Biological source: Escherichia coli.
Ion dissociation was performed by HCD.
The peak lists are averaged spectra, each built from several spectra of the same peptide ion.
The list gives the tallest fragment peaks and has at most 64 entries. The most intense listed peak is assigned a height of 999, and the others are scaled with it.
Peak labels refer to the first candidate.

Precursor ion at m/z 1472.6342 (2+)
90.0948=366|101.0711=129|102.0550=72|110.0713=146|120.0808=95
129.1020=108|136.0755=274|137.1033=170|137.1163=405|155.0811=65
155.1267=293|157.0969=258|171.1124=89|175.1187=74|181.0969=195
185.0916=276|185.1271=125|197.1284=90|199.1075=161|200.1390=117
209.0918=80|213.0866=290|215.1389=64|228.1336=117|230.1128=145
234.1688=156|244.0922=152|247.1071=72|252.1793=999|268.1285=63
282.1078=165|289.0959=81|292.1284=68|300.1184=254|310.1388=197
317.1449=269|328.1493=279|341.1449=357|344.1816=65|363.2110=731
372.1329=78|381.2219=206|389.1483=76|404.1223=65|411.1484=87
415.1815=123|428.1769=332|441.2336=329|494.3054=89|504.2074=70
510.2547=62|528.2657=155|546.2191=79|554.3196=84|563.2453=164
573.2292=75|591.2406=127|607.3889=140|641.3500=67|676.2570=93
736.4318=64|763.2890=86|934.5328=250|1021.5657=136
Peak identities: 185.0916: b2 +SP, 300.1184: b3 +D, 428.1769: b4 +Q, 591.2406: b5 +Y, 763.2890: b7 +GD, 129.1020: y1-H2O, 282.1078: b3-H2O, 411.1484: b4-NH3, 573.2292: b5-H2O, 157.0969: a2, 563.2453: a5, 101.0711: imm Q, 102.0550: imm E, 136.0755: imm Y
Likeliest peptide: SPDQYGDNCEVC[Carbamidomethyl]GAT[Carbamidomethyl]YSPTE[Carbamidomethyl]LIE[Carbamidomethyl]PK
Certainty: 25%
Runners-up: SPDQYGDNCE[Carbamidomethyl]VC[Carbamidomethyl]GAT[Carbamidomethyl]YSPTE[Carbamidomethyl]LIEPK 15%; SPDQYGDNCE[Carbamidomethyl]VC[Carbamidomethyl]GAT[Carbamidomethyl]YSPTELIE[Carbamidomethyl]PK 15%
The fragments leave the site open.